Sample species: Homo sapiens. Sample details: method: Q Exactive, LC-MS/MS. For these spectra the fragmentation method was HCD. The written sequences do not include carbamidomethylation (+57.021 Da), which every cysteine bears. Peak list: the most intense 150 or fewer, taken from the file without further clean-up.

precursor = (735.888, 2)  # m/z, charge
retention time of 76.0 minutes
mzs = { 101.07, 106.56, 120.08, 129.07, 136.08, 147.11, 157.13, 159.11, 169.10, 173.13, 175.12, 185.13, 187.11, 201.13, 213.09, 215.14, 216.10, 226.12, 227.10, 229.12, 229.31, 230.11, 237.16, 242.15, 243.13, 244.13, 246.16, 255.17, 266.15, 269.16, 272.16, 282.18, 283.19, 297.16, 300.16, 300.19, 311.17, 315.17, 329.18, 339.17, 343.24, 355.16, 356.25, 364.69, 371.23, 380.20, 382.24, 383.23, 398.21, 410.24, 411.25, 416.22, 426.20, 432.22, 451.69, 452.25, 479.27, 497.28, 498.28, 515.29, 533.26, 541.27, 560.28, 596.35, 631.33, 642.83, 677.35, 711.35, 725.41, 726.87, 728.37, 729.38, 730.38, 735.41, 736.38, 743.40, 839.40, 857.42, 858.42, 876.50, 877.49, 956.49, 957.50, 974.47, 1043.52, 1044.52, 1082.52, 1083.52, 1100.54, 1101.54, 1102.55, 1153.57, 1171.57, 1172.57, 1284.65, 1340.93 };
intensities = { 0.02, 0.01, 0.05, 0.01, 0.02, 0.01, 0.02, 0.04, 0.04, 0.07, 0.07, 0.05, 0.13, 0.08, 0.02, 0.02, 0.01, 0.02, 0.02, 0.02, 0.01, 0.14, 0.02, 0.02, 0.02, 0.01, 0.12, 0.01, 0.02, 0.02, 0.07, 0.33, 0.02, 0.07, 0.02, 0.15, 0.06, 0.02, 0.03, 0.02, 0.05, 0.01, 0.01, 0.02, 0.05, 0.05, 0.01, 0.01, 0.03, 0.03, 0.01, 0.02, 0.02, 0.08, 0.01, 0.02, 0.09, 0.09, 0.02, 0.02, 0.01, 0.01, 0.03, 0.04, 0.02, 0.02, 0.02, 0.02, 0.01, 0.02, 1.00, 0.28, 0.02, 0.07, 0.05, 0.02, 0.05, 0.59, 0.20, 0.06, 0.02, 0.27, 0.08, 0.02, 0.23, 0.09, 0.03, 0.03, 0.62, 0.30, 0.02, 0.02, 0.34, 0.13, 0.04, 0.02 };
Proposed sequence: VSLAGSVEPAQGEAR [99%]
PTMs: none
Share of listed intensity explained: 86%
Protein match: Golgin subfamily A member 2 (GOLGA2, Q08379)
Protein's organism: Homo sapiens
Stretches of unproven order: V1-S2, P9-A10, G12-E13
Fragment matches: 728.37 y7, 1100.54 y11, 857.42 y8, 1171.57 y12, 282.18 b3-H2O, 1101.54 y11 isotope, 729.38 y7 isotope, 956.49 y9, 1043.52 y10, 858.42 y8 isotope, 300.19 b3, 1172.57 y12 isotope, 187.11 b2, 246.16 y2, 1044.52 y10 isotope, 497.28 b6-H2O, 432.22 y4, 957.50 y9 isotope, 201.13 internal-SL, 173.13 internal-SL-CO, 272.16 internal-SLA, 175.12 y1, 297.16 internal-PAQ, 839.40 y8-H2O, 371.23 b4, 185.13 internal-LA, 343.24 a4, 159.11 a2, 1284.65 y13, 169.10 b2-H2O, 596.35 b7-H2O, 1083.52 y11-NH3, 1082.52 y11-H2O, 410.24 b5-H2O, 560.28 y5, 329.18 internal-SLAG, 283.19 b3-H2O isotope, 101.07 immonium Q, 726.87 p-H2O^2+, 229.12 internal-VE, 677.35 y14-H2O^2+, 1102.55 y11 2nd isotope, 1153.57 y12-H2O, 242.15 internal-LAG, 711.35 y7-NH3, 226.12 internal-GSV-H2O, 364.69 y7^2+, 426.20 internal-EPAQ, 227.10 internal-EP, 730.38 y7 2nd isotope, 315.17 internal-AGSV, 157.13 internal-LA-CO, 642.83 y13^2+, 743.40 b8, 515.29 b6, 498.28 b6-H2O isotope, 244.13 internal-GSV, 411.25 b5-H2O isotope, 216.10 internal-AGS, 129.07 internal-AG